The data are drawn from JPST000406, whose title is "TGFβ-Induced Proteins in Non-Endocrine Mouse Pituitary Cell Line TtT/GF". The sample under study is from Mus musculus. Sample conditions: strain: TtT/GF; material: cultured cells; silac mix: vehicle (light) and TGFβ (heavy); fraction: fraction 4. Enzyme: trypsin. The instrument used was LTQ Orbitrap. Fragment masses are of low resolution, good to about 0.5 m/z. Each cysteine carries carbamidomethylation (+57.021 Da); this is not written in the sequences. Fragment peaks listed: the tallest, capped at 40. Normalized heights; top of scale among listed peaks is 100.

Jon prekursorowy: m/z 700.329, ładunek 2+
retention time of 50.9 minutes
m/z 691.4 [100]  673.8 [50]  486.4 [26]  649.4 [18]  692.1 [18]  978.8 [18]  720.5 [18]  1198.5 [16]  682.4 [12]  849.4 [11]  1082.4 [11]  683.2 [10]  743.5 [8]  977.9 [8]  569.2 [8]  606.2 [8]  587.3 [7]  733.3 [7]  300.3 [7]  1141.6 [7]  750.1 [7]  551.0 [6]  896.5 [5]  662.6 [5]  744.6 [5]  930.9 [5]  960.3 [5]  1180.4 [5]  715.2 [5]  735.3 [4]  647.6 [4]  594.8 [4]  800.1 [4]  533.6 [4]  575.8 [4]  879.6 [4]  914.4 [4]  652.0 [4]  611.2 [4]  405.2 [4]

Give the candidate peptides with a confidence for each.
SNGYEEAYSVFK(+6.02)
Confidence in the match: 0.99
Competing matches: nothing close

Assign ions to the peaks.
300.3: y2 | 486.4: y4 | 649.4: y5 | 720.5: y6 | 849.4: y7 | 1141.6: y9 | 1198.5: y10 | 914.4: b8 | 405.2: b4-NH3 | 733.3: b7-H2O | 896.5: b8-H2O | 1082.4: b10-H2O | 691.4: parent-H2O²⁺

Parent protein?
Platelet-activating factor acetylhydrolase IB subunit beta (Pafah1b1, P63005), residues 21 to 32.